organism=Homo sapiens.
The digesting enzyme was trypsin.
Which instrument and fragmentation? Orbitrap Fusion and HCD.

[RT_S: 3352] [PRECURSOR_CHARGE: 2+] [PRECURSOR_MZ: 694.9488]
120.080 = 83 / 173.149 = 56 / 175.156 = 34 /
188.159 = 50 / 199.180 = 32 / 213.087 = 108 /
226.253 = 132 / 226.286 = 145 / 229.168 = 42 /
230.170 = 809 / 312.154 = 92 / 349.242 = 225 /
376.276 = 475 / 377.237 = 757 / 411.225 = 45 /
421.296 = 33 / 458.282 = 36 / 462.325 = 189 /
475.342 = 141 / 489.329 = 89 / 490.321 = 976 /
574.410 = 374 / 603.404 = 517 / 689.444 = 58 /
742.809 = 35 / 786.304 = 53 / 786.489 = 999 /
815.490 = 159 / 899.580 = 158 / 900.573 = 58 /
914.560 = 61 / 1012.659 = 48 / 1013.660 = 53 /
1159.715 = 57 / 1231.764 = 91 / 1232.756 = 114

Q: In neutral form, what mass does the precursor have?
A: The expression (m/z − 1.00728) × 2 evaluates to 1387.883 Da.

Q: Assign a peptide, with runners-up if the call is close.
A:
  (tmt)-FIIPN(deam)VVK(tmt) (prob. 99%)

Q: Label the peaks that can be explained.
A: 120.080 = Imm-F | 213.087 = internal PN(deam) | 230.170 = cleaved tag | 312.154 = internal PN(deam)V | 349.242 = a1 | 376.276 = y1 | 377.237 = b1 | 411.225 = internal PN(deam)VV | 462.325 = a2 | 475.342 = y2 | 490.321 = b2 | 574.410 = y3 | 603.404 = b3 | 689.444 = y4 | 786.489 = y5 | 815.490 = b5 | 899.580 = y6 | 914.560 = b6 | 1012.659 = y7 | 1013.660 = y7 iso1

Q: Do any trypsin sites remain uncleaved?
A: No site was missed.

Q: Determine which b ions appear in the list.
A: b1, b2, b3, b5 and b6.